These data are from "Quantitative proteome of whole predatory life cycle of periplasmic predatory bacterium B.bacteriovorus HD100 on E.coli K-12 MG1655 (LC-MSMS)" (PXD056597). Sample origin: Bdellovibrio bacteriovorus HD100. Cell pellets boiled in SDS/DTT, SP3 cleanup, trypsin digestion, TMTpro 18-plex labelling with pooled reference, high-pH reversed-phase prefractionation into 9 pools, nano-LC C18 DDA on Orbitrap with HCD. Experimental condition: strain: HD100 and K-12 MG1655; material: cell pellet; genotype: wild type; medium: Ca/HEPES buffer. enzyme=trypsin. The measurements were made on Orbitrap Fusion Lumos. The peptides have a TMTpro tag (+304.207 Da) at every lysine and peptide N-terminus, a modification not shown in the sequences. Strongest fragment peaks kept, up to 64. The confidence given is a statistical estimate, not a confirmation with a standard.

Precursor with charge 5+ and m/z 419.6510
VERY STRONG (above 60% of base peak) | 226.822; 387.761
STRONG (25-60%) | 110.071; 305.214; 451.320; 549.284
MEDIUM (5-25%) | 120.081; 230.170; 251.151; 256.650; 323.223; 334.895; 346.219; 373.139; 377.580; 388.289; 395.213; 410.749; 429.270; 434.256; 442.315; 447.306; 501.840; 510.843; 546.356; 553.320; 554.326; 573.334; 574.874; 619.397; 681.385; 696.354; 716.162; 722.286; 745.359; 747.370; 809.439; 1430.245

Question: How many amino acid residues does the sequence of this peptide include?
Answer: Its length is 9 residues.

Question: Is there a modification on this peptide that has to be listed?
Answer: No modifications to list.

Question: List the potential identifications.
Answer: EDFLHQHKK
Assignment confidence: near certain, 99%
Also possible: n/a

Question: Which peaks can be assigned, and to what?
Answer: 451.320 [y1], 442.315 [y2^2+], 510.843 [y3^2+], 574.874 [y4^2+], 429.270 [y5^3+], 554.326 [y8^3+], 434.256 [b1], 549.284 [b2], 696.354 [b3], 809.439 [b4], 110.071 [immonium H], 120.081 [immonium F], 305.214 [tag ion]

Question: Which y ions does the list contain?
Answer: y1, y2, y3, y4, y5 and y8.

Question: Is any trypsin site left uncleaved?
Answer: 1 in total, after K8.

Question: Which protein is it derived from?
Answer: Chloride channel protein (eriC, Q6MM31), residues 431 to 439.

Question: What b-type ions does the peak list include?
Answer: b1, b2, b3 and b4.